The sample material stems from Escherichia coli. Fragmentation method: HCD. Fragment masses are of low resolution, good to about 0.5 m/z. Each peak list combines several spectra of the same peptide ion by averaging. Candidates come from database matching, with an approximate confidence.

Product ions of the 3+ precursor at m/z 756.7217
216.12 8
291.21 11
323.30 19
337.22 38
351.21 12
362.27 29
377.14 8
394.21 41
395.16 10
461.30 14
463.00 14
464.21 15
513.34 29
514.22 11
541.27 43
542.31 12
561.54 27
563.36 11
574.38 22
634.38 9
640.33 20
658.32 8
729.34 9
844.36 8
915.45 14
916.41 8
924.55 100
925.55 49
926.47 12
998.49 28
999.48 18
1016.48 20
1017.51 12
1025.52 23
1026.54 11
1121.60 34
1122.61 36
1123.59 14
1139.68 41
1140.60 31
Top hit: E[Glu->pyro-Glu]PQGFVADATINTPN[Deamidated]GVLVASGK
Match probability: 70%
Alternative assignments: E[Glu->pyro-Glu]PQGFVADATIN[Deamidated]TPNGVLVASGK - 15%
Too few site-determining ions to place the modification firmly.
Protein match: Ribosome-associated inhibitor A (raiA, P0AD49) | Residues: 44-66 | Protein's organism: Escherichia coli
Peak identities for the leading candidate: {"y3+": 291.21, "y4+": 362.27, "y5+": 461.30, "y6+": 574.38, "b3+": 337.22, "b4+": 394.21, "b5+": 541.27, "b6+": 640.33, "b10+": 998.49, "y10-H2O+": 924.55, "b4-NH3+": 377.14, "y11-H2O++ or a5+": 513.34, "b4+ M+1": 395.16, "b5+ M+1": 542.31, "y10-H2O+ M+1": 925.55, "b10+ M+1": 999.48}